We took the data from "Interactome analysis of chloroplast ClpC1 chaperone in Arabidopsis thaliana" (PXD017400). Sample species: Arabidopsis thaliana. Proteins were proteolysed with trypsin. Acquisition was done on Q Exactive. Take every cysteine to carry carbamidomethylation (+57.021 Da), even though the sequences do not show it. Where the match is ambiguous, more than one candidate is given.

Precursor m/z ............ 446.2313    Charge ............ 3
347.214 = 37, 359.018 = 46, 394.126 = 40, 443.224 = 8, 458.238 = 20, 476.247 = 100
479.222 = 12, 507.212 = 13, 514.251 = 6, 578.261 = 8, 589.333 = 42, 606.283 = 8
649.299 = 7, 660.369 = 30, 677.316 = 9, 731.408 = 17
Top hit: YDDLVAAIETAR
Match probability: 0.99
Close rivals: none found
PTMs: none
Chemical formula: C58H93N15O21
Calculated monoisotopic mass: 1335.6670 Da
Mass error: +3.8 ppm
Intensity explained: 70%
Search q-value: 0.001
Stretches of unproven order: Y1-D3, E9-R12
Fragment ions: 476.247 -> y4; 589.333 -> y5 +I; 660.369 -> y6 +A; 731.408 -> y7 +A; 394.126 -> b3 +YDD; 507.212 -> b4 +L; 606.283 -> b5 +V; 677.316 -> b6 +A; 458.238 -> y4-H2O